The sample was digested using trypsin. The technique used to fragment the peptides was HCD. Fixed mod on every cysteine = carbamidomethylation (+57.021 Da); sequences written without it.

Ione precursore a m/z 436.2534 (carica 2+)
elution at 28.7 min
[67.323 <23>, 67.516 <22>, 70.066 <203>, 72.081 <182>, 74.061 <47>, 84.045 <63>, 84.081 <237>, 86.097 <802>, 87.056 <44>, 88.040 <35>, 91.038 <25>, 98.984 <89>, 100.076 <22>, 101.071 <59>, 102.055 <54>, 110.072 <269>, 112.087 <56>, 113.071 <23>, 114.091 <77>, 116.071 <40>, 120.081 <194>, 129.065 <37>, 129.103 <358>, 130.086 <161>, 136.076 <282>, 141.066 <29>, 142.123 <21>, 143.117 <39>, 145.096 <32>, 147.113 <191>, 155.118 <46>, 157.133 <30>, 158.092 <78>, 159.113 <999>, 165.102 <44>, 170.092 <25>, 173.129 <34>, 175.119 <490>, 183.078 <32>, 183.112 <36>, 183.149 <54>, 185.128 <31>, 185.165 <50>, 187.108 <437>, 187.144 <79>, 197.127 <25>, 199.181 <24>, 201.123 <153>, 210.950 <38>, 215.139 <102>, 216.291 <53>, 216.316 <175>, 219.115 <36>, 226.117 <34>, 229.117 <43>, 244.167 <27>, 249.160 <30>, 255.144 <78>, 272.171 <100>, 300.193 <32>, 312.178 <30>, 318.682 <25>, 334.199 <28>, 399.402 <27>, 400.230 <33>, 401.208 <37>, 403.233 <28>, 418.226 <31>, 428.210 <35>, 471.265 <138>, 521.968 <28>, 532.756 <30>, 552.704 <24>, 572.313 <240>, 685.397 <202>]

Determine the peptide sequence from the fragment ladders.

Neutral precursor mass: 870.492 Da, from m/z 436.2534 at charge 2+.

y-ion series, C-terminus onward, starting at 19.018 (water plus a proton):
y1 175.119: +156.101 = R
y2 272.171: +97.052 = P
y3 400.230: +128.059 = Q
y4 471.265: +71.035 = A
y5 572.313: +101.048 = T
y6 685.397: +113.084 = L/I
Last y ion to whole peptide (MH+): 186.10 = perhaps S + V (order unknown)

b-ion ladder, read starting at the N-terminus, from a single proton (1.007):
b2 187.108: +186.101 = perhaps S + V (order unknown)
b3 300.193: +113.085 = L/I

What the steps support is <186.101>LTAQPR; they leave the rest open. Read L as L or I.

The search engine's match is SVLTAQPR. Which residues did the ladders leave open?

SV accounts for the 186.101 gap (calc. 186.100).
The whole peptide comes to 870.492 Da, against 870.492 measured.

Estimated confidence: 0.99
Peak assignments:
| m/z | ion |
|---|---|
| 70.066 | imm(P) |
| 72.081 | imm(V) |
| 74.061 | imm(T) |
| 84.045 | imm(Q-NH3) |
| 86.097 | imm(L/I) |
| 101.071 | imm(Q) |
| 112.087 | imm(R-NH3) |
| 158.092 | y1-NH3 |
| 159.113 | a2 |
| 175.119 | y1 |
| 187.108 | b2 |
| 187.144 | internal LT-CO |
| 197.127 | internal LT-H2O |
| 215.139 | internal LT |
| 226.117 | internal QP |
| 255.144 | y2-NH3 |
| 272.171 | y2 |
| 300.193 | b3 |
| 334.199 | y6-H2O++ |
| 400.230 | y3 |
| 471.265 | y4 |
| 572.313 | y5 |
| 685.397 | y6 |